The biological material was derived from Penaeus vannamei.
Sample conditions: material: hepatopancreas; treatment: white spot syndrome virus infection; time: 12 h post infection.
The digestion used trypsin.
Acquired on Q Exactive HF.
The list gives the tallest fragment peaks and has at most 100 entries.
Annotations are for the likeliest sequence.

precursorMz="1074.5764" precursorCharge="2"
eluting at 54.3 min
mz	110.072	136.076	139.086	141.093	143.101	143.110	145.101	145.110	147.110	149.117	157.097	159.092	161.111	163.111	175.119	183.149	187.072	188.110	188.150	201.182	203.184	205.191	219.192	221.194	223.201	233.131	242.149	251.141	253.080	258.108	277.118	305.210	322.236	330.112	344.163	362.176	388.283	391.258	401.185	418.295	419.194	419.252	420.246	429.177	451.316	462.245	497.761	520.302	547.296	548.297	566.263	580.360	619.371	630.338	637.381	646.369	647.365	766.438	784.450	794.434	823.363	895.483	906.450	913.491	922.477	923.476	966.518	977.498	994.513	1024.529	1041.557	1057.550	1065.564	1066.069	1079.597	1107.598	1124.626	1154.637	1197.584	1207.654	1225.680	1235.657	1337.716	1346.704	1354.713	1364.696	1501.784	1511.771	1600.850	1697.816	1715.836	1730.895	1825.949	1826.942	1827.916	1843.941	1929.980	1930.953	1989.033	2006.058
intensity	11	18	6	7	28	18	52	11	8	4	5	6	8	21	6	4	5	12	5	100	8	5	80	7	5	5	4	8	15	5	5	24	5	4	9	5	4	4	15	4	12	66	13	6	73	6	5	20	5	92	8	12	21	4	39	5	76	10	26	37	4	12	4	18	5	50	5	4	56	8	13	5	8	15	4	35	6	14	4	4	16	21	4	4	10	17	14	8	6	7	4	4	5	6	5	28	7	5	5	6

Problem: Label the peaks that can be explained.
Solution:
y1+ +K[iTRAQ8plex]	451.316
y2+ +E	580.360
y3+ +G	637.381
y4+ +F	784.450
y5+ +E	913.491
y6+ +Q	1041.557
y7+ +L	1154.637
y8+ +A	1225.680
y9+ +E	1354.713
y10+ +F	1501.784
y11+ +V	1600.850
b1+ +[iTRAQ8plex]-N	419.252
b2+ +E	548.297
b3+ +V	647.365
b4+ +F	794.434
b5+ +E	923.476
b6+ +A	994.513
b7+ +L	1107.598
b8+ +Q	1235.657
b9+ +E	1364.696
b10+ +F	1511.771
b12+ +GE	1697.816
y4-H2O+	766.438
y5-H2O+	895.483
y6-NH3+	1024.529
y8-H2O+	1207.654
b3-NH3+	630.338
b5-NH3+	906.450
a1+	391.258
a2+	520.302
a3+	619.371
a6+	966.518
a7+	1079.597
p-H2O++	1065.564
p-NH3++	1066.069
int. GE	187.072
int. LQ	242.149
int. QE	258.108
int. FE	277.118
whole tag	305.210

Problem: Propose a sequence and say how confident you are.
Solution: [iTRAQ8plex]-NEVFEALQEFGEK[iTRAQ8plex]
Confidence in the match: high

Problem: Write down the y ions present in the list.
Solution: y1, y2, y3, y4, y5, y6, y7, y8, y9, y10 and y11.

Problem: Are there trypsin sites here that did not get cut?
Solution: Missed cleavages: none.

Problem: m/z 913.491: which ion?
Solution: m/z 913.491, ion y5+, the last 5 residues (EFGEK), charge 1+.